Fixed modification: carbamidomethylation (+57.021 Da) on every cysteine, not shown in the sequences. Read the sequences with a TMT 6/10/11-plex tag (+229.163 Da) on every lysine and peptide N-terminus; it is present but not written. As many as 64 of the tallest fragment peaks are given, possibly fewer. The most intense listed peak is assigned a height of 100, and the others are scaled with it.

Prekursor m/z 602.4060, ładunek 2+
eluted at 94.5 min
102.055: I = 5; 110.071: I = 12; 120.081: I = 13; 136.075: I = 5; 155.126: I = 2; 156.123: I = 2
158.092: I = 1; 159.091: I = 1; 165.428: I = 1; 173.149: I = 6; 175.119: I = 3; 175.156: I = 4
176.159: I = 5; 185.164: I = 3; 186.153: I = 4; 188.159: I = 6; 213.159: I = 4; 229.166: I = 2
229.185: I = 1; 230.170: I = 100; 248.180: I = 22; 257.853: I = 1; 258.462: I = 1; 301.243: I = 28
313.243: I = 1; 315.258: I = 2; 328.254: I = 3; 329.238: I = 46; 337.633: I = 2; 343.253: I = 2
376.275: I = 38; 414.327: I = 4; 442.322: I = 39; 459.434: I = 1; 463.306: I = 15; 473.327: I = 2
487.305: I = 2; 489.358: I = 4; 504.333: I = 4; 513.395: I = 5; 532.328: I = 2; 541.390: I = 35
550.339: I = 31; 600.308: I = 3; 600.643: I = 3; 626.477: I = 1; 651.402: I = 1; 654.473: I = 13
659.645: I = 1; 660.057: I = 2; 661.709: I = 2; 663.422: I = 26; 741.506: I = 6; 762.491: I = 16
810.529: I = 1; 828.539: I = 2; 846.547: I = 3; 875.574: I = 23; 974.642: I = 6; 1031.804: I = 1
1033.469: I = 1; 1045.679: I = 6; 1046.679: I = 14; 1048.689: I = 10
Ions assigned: 376.275 [y1 +K], 463.306 [y2 +S], 550.339 [y3 +S], 663.422 [y4 +I], 762.491 [y5 +V], 875.574 [y6 +L], 329.238 [b1 +V], 442.322 [b2 +L], 541.390 [b3 +V], 654.473 [b4 +I], 741.506 [b5 +S], 828.539 [b6 +S], 532.328 [y3-H2O], 810.529 [b6-H2O], 301.243 [a1], 414.327 [a2], 513.395 [a3], 626.477 [a4], 185.164 [int. LV-CO], 213.159 [int. LV], 230.170 [tag ion]
Call: VLVISSK
Confidence: 99%
Other contenders: nothing close
Mods: only the fixed ones | Theoretical neutral mass: 1202.8004 Da | Precursor error: -2.5 ppm | Explained intensity: 71% | Bond coverage: 6 of 6 | Taxon: Mus musculus

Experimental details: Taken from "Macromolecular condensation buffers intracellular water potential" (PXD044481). Derived from Mus musculus. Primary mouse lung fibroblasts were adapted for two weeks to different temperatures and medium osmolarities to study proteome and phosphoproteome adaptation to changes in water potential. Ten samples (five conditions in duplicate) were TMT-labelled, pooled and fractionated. Recorded for this sample: material: primary lung fibroblasts; tmt channels: control, hypoosmotic, hyperosmotic, low temperature, high temperature (duplicates) mixed in one run. enzyme=trypsin. Fragmentation by HCD; spectra measured on Q Exactive.